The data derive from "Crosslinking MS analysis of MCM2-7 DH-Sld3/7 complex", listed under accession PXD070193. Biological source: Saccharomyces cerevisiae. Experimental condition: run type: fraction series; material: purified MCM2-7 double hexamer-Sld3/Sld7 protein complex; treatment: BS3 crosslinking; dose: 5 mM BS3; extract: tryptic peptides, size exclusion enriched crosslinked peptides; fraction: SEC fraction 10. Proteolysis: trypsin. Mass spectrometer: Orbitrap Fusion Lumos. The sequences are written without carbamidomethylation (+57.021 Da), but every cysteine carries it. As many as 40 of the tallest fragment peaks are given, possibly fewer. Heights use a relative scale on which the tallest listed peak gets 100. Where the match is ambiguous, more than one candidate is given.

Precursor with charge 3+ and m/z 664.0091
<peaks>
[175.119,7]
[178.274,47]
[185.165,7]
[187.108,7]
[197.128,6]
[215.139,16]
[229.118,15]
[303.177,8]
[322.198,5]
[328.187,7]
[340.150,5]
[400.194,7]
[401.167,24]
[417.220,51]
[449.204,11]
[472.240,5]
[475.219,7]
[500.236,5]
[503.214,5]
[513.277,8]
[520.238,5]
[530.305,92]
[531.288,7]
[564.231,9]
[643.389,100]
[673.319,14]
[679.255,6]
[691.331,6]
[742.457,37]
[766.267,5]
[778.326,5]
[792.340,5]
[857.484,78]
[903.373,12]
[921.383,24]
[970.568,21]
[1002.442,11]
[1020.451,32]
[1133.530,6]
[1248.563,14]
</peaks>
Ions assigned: {"y1": 175.119, "a2": 215.139, "int(ID)": 229.118, "y2": 303.177, "y5 2+": 322.198, "int(DVL)": 328.187, "b3-H2O": 340.150, "y3-NH3": 400.194, "int(K[Acetyl]DD)": 401.167, "y3": 417.220, "int(DYK[Acetyl])": 449.204, "int(K[Acetyl]DDV)": 500.236, "b4-H2O": 503.214, "y4-NH3": 513.277, "y4": 530.305, "int(DYK[Acetyl]D)": 564.231, "y5": 643.389, "b5-H2O": 673.319, "b5": 691.331, "y6": 742.457, "y7": 857.484, "b7-H2O": 903.373, "b7": 921.383, "y8": 970.568, "b8-H2O": 1002.442, "b8": 1020.451, "b9": 1133.530, "b10": 1248.563}
Candidates, best first: {"EIDYK[Acetyl]DDVLDVILNQR": "90%"}
Calculated mass: 1989.0055 Da
Error: -0.0 ppm
Protein match: DNA replication licensing factor MCM7 (MCM7, P38132)
Order not shown by the fragments: E1-K5